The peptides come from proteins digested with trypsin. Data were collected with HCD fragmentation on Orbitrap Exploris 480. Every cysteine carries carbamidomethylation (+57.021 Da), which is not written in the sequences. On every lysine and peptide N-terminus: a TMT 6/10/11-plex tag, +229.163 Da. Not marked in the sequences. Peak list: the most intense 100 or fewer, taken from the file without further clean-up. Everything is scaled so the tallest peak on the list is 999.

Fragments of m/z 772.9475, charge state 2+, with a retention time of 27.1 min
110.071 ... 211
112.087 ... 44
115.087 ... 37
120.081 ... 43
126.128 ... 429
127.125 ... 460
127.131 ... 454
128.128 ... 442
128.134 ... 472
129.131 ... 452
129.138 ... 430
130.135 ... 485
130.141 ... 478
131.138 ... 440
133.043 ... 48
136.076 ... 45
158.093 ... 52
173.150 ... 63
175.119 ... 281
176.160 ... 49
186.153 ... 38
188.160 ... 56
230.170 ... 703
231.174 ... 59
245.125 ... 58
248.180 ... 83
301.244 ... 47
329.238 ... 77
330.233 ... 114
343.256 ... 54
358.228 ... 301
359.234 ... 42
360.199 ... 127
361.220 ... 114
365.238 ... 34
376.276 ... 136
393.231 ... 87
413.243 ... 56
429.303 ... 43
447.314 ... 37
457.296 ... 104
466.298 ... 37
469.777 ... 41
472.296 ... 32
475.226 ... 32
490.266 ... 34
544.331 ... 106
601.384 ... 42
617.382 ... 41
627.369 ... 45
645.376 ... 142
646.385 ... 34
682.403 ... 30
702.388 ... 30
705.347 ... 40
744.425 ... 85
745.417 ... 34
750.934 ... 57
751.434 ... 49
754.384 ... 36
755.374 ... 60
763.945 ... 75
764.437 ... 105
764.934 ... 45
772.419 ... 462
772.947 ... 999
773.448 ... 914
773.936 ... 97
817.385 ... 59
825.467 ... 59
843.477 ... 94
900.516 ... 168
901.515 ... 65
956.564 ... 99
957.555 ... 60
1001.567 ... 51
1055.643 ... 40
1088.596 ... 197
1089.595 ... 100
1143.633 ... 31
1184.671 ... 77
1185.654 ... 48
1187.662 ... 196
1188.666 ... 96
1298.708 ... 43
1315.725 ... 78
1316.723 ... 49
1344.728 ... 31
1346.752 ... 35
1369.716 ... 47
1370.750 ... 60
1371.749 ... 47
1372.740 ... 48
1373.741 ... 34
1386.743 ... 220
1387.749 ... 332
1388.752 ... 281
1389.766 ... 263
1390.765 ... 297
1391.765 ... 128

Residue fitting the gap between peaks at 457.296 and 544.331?
Peak-to-peak difference 87.035; matches serine (S), residue mass 87.032.

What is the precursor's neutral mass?
Computed: 1543.880 Da. Method: (m/z − 1.00728) × 2.

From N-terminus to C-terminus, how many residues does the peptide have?
Residue count: 12.

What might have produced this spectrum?
1) QVSTPTLVEVSR | secure, 99%

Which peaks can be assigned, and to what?
imm. R-NH3 = 112.09, tag reporter = 126.13, tag reporter = 127.13, tag reporter = 127.13, tag reporter = 128.13, tag reporter = 128.13, tag reporter = 129.13, tag reporter = 129.14, tag reporter = 130.14, tag reporter = 130.14, tag reporter = 131.14, y1-NH3 = 158.09, y1 = 175.12, cleaved tag = 230.17, cleaved tag M+1 = 231.17, y2-NH3 = 245.13, a1 = 330.23, b1 = 358.23, b1 M+1 = 359.23, y3 = 361.22, y7-H2O 2+ = 393.23, int(TPTL) = 413.24, a2 = 429.30, b2 = 457.30, y4 = 490.27, b3 = 544.33, a4 = 617.38, b4-H2O = 627.37, b4 = 645.38, precursor-H2O 2+ = 763.95, precursor-NH3 2+ = 764.44, precursor-NH3 2+ M+1 = 764.93, precursor 2+ = 772.95, precursor 2+ M+1 = 773.45, b6-H2O = 825.47, b6 = 843.48, y8 = 900.52, y8 M+1 = 901.52, b7 = 956.56, y9 = 1001.57, b8 = 1055.64, y10 = 1088.60, y10 M+1 = 1089.60, b9 = 1184.67, y11 = 1187.66, y11 M+1 = 1188.67

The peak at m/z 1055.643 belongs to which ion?
It is b8 at m/z 1055.643: the first 8 residues (QVSTPTLV), charge 1+.

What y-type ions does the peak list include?
y1, y3, y4, y8, y9, y10 and y11.

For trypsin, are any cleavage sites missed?
No, none.

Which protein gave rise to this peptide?
Albumin (ALB, P02768), residues 441 to 452; number of other genes with the same peptide: 1.